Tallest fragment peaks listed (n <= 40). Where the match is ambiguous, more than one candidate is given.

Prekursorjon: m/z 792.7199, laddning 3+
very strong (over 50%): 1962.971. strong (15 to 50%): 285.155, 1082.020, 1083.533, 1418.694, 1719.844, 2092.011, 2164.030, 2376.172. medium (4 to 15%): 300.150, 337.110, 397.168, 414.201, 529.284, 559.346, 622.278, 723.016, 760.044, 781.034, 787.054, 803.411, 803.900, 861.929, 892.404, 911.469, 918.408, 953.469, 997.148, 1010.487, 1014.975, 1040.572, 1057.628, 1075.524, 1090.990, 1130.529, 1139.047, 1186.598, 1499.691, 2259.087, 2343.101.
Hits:
1. VNAEGSVDSVFSQVC(+57.02)THLDALK (confidence 90%)
Chemical formula: C101H162N28O36S; Theoretical neutral mass: 2375.1427 Da; Precursor mass error: -2.0 ppm; Cleavages seen: 8 of 21; From protein: Adenylate kinase isoenzyme 1 (AK1, P00568); Position in protein: 173-194; Organism: Homo sapiens; Observed mass: 2375.138 Da
Assigned peaks:
y5 559.35
y12 1418.69
y15 1719.84
y17++ 953.47
y18 1962.97
y19 2092.01
y20++ 1082.02
y21++ 1139.05
b3 285.16
b4 414.20
y21-H2O 2259.09
y21-NH3++ 1130.53
b4-NH3 397.17
precursor-NH3+++ 787.05

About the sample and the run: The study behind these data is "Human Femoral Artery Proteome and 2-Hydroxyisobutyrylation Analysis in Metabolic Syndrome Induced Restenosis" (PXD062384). Species: Homo sapiens. Digested with trypsin. Measurements were performed with timsTOF Pro as the instrument. Fragment peaks have been charge-reduced to 1+ wherever their charge could be determined.